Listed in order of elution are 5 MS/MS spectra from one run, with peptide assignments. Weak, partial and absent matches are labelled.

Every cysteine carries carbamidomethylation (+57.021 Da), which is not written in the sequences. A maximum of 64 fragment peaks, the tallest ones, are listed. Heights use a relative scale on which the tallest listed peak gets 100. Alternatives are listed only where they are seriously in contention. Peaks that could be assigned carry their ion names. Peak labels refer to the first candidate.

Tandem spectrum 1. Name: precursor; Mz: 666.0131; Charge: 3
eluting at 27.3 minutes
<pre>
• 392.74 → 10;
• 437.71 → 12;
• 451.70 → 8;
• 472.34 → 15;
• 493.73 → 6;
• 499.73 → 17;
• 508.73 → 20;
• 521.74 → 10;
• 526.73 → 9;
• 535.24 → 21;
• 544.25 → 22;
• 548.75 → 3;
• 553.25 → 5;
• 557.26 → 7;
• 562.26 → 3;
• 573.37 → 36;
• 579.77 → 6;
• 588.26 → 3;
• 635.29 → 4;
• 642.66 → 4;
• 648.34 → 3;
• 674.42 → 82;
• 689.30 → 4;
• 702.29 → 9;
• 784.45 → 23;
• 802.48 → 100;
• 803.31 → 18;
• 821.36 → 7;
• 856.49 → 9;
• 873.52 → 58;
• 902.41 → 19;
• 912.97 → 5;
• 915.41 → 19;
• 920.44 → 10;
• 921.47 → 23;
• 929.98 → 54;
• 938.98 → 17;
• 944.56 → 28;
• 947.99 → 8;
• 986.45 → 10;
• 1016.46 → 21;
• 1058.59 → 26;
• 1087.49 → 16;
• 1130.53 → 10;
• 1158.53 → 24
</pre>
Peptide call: no peptide assigned

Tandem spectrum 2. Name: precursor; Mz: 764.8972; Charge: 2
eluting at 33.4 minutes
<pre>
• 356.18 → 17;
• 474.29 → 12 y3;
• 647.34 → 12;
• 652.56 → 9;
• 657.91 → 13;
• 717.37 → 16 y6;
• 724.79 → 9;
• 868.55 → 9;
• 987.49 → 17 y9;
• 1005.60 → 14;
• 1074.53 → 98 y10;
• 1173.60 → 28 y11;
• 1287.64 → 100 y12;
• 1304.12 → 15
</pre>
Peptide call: LQNVSGNVAGDWIR 90%
Formula: C66H105N21O21; Precursor mass error: +0.3 ppm; Bond coverage: 6 of 13; Species: Arabidopsis thaliana; Residues the ladder does not order: L1-Q2, G6-V8, A9-D11, W12-R14

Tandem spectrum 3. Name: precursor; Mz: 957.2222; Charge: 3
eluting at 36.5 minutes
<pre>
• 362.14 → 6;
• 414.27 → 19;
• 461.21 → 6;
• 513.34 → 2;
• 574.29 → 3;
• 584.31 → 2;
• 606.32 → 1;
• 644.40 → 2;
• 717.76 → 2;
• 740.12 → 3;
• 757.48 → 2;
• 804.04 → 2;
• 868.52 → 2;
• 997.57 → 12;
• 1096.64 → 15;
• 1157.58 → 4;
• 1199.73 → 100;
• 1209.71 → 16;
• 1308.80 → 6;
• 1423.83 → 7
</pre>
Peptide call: none found

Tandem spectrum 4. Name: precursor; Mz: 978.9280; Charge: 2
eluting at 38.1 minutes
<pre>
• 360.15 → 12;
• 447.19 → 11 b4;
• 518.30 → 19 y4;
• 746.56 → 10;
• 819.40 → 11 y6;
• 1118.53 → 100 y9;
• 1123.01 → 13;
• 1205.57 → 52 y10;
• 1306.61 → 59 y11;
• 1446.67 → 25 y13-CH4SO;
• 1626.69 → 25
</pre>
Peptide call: SPFDGM(+15.99)TSPAMWDTLER 90%
Formula: C84H125N21O29S2; Precursor mass error: +1.1 ppm; Bond coverage: 6 of 16; Residues the ladder does not order: S1-D4, G5-M6, P9-M11, W12-D13, T14-R17

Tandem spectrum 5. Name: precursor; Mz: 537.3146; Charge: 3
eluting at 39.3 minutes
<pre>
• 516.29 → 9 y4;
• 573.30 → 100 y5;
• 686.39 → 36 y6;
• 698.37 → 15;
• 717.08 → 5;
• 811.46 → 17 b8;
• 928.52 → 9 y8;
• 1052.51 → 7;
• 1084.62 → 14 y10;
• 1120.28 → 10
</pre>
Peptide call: VLAIEGVELIGINNR 90%
Formula: C71H124N20O22; Precursor mass error: +1.3 ppm; Bond coverage: 6 of 14; Residues the ladder does not order: V1-E5, G6-V7, I12-R15

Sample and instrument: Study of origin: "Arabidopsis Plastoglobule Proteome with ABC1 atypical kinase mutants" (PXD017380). Sample source (organism): Arabidopsis thaliana. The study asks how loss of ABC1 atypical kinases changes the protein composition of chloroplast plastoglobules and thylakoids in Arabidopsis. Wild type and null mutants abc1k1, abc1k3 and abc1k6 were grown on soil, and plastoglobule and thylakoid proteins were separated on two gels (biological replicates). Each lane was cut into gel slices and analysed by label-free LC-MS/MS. Sample details: strain: Col-0; time: 2.5 weeks growth; medium: soil, 16 hour photoperiod. Proteins were cut into peptides with trypsin. Instrument for these spectra: Q Exactive.